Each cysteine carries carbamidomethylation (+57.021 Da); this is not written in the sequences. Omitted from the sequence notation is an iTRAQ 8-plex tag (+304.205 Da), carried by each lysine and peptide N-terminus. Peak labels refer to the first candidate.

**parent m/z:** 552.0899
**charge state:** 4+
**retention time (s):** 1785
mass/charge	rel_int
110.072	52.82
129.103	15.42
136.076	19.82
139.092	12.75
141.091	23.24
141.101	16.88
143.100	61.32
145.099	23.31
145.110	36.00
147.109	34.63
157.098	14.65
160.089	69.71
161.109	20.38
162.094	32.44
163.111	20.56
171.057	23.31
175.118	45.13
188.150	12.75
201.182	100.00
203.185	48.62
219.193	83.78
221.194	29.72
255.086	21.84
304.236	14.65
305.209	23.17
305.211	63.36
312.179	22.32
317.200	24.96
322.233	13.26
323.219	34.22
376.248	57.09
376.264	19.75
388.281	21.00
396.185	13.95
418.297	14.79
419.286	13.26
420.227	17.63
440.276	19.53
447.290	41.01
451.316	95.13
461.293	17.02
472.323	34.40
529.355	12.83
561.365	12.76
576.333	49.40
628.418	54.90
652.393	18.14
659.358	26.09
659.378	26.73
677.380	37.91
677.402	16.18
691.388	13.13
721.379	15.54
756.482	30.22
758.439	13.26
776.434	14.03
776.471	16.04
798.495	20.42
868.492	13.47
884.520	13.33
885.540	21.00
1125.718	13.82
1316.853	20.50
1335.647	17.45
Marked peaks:
175.118	y1
472.323	y4
628.418	y6
756.482	y7
884.520	y8
1316.853	y9
376.248	b1
447.290	b2
576.333	b3
677.380	b4
776.434	b5
659.358	b4-18
758.439	b5-18
419.286	a2
305.211	tag ion
Top hit: AAETVLKQQGVLALR
Confidence: 99%
Calculated mass: 2204.3466 Da; Mass error: -7.3 ppm; Explained intensity: 28%; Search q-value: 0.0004; Source protein: Methionine--tRNA ligase, cytoplasmic (Mars1, Q68FL6); Residues: 185-199; Taxon: Mus musculus; Observed mass: 2204.330 Da; Order not fixed by the main ion series: G10-V11, L12-L14

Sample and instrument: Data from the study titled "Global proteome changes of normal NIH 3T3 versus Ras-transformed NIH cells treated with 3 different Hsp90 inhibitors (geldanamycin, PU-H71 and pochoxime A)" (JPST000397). Sample species: Mus musculus. The sample: material: cultured fibroblast cells; time: 24 h treatment; medium: DMEM with 10% fetal bovine serum; mixed in run: normal NIH-3T3 and Ras-transformed NIH-3T3 cells treated with vehicle (DMSO), geldanamycin, PU-H71 or pochoxime A. The protease used was trypsin. Which instrument? TripleTOF 5600.